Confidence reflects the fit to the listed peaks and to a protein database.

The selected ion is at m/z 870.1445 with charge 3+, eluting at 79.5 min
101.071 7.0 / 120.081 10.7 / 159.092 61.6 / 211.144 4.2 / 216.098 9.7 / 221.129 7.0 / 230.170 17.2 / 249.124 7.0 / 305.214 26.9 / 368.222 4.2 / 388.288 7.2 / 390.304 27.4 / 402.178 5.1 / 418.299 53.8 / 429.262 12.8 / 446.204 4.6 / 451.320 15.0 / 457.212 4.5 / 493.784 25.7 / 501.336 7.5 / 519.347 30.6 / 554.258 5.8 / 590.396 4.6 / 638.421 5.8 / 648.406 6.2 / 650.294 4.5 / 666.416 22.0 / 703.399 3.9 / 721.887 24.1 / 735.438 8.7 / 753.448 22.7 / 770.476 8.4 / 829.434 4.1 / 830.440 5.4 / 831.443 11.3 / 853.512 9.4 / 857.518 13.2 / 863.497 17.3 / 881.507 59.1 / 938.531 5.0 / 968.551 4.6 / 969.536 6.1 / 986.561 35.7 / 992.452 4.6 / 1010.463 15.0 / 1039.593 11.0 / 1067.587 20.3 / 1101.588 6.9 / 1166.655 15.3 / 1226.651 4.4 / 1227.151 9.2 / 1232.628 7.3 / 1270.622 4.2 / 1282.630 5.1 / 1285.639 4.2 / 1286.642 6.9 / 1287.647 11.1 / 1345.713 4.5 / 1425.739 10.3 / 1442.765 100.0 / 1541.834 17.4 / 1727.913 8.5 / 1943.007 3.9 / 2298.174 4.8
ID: [TMTpro]-ITFSQWVPLMDESYRK[TMTpro] - 99%
Modifications: a TMTpro tag on the N-terminus and a TMTpro tag on K16; Chemical formula: C108[13C]14H188N24[15N]4O32S; Calculated monoisotopic mass: 2607.4016 Da; Intensity explained: 83%; Protein's organism: Mus musculus; Order not shown by the fragments: S13-R15
Annotated peaks:
Q immonium: 101.07
F immonium: 120.08
W immonium: 159.09
int PL: 211.14
int SQ: 216.10
int TF-CO: 221.13
int TF: 249.12
whole tag: 305.21
a1: 390.30
int SQW: 402.18
b1: 418.30
y4++: 429.26
y1: 451.32
int PLMD: 457.21
y5++: 493.78
b2-H2O: 501.34
b2: 519.35
y2-NH3: 590.40
a3: 638.42
b3-H2O: 648.41
b3: 666.42
y9++: 721.89
b4-H2O: 735.44
b4: 753.45
a5: 853.51
y4: 857.52
b5-H2O: 863.50
b5: 881.51
y5-H2O: 968.55
y5-NH3: 969.54
y5: 986.56
a6: 1039.59
b6: 1067.59
y6: 1101.59
b7: 1166.66
y7: 1232.63
y8: 1345.71
y9-NH3: 1425.74
y9: 1442.77
y10: 1541.83
y11: 1727.91
y13: 1943.01

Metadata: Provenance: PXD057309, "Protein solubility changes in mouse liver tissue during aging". Taxonomy: Mus musculus. Conditions of this sample: run type: fraction series; material: liver; fraction: 15. Digestion enzyme: trypsin. Acquisition: HCD on Orbitrap Exploris 480.